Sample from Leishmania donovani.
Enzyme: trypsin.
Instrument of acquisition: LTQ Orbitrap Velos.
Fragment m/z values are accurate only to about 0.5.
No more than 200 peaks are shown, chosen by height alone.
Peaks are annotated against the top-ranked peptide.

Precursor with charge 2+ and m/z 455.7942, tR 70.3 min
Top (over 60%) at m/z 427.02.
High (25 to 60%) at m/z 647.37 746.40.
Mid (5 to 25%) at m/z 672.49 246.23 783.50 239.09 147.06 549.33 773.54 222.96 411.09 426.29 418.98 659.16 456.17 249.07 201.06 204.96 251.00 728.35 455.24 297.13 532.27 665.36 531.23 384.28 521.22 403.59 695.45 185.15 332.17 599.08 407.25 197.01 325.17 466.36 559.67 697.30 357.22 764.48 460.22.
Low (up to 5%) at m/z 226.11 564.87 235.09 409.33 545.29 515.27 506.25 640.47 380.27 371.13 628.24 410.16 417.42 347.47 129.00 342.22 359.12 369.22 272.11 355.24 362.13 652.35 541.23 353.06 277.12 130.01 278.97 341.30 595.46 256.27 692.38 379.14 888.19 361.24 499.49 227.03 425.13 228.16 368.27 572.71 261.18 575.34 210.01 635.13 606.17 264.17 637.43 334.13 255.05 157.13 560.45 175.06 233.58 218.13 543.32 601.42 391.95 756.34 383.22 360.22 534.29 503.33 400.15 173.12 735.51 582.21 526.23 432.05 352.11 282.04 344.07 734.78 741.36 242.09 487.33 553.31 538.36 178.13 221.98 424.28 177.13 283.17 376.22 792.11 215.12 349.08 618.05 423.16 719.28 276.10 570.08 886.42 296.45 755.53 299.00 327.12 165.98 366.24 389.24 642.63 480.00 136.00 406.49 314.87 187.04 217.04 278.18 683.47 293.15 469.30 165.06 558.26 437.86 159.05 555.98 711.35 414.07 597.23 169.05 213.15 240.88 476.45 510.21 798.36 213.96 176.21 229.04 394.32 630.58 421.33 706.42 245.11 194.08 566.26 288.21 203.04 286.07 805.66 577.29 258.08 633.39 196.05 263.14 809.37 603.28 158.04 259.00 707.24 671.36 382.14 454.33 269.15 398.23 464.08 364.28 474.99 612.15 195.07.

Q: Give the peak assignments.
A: 147.06 is y1 +K, 246.23 is y2 +V, 672.49 is y6, 773.54 is y7 +T, 239.09 is b2 +HT, 665.36 is b6, 764.48 is b7 +V, 534.29 is b5-H2O, 647.37 is b6-H2O, 746.40 is b7-H2O

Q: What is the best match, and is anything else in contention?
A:
  HTLSLLVK: near certain, 99%

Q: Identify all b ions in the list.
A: b2, b6 and b7.

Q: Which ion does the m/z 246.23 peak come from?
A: You are looking at y2 at m/z 246.23, which corresponds to the last 2 residues (VK), charge 1+.

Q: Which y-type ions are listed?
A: y1, y2, y6 and y7.